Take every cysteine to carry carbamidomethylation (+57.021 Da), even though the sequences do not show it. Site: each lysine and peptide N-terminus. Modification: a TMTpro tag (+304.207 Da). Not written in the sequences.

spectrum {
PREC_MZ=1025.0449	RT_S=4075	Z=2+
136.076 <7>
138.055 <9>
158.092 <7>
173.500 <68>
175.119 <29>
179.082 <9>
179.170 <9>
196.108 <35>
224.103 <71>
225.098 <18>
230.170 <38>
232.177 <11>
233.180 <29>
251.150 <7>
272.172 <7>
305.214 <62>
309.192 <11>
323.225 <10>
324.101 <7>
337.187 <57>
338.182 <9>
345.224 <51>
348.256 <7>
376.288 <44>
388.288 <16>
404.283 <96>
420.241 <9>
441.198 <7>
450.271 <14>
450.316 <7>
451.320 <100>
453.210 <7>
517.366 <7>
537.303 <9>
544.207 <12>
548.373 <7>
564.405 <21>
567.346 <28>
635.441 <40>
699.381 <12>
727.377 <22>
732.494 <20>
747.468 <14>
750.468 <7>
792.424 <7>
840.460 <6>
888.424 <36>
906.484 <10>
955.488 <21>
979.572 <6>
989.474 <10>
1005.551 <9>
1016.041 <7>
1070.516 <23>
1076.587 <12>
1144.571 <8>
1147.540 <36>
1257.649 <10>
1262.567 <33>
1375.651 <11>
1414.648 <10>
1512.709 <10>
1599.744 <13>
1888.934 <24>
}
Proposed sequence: VYCLDDTQDALK
Confidence in the match: 99%
Other contenders: none
PTMs: only the fixed ones
Monoisotopic mass: 2048.0745 Da
Precursor mass error: +0.3 ppm
Matched intensity: 38%
Bonds covered: 10 of 11
Protein match: Netrin receptor UNC5C (Unc5c, Q761X5)
Position in protein: 701-712
Ion assignments: 451.320 is y1, 564.405 is y2, 635.441 is y3, 750.468 is y4, 979.572 is y6, 404.283 is b1, 567.346 is b2, 727.377 is b3, 840.460 is b4, 955.488 is b5, 1070.516 is b6, 1414.648 is b9, 1076.587 is y7-H2O, 376.288 is a1, 699.381 is a3, 1016.041 is p-H2O²⁺, 136.076 is imm. Y, 305.214 is intact tag

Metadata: Taxon: Rattus norvegicus. Recorded for this sample: material: whole brain. Digestion of the proteins employed trypsin. The instrument was Orbitrap Fusion, and the fragmentation method was HCD.